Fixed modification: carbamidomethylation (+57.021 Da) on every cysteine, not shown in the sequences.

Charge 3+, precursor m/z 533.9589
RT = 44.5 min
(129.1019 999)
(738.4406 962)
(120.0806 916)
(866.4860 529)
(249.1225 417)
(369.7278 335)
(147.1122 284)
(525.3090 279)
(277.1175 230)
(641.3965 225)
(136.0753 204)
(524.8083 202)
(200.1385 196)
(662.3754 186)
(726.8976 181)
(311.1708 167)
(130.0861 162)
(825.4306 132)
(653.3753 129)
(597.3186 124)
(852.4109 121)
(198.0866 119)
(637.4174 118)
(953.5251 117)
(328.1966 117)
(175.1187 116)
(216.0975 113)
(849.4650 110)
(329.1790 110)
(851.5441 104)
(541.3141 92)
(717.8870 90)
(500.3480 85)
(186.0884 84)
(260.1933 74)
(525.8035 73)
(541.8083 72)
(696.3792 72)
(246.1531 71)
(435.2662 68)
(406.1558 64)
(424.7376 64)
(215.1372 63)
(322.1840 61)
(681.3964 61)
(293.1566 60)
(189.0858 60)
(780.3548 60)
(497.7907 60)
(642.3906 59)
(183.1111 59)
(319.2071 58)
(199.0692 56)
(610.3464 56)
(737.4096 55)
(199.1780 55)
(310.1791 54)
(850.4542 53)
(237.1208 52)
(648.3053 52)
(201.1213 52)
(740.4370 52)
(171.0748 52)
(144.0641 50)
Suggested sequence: FEEIKKEVSSYIK
Estimated confidence: near certain, 99%
Modified residues: none
Precursor mass error: -0.4 ppm
Intensity explained: 43%
Cleavages seen: 9 of 12
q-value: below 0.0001
Precursor neutral mass: 1598.855 Da
Peak identities:
m/z 120.0806: immonium F
m/z 129.1019: y1-18
m/z 130.0861: y1-17
m/z 136.0753: immonium Y
m/z 147.1122: y1
m/z 249.1225: a2
m/z 260.1933: y2
m/z 277.1175: b2
m/z 406.1558: b3
m/z 541.3141: y9^2
m/z 597.3186: y5
m/z 653.3753: y11-18^2
m/z 662.3754: y11^2
m/z 717.8870: y12-18^2
m/z 726.8976: y12^2
m/z 825.4306: y7
m/z 953.5251: y8

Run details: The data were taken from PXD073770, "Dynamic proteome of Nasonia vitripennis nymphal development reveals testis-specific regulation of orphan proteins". The sample was sourced from Nasonia vitripennis. For digestion, trypsin was used. Which instrument? Q Exactive HF.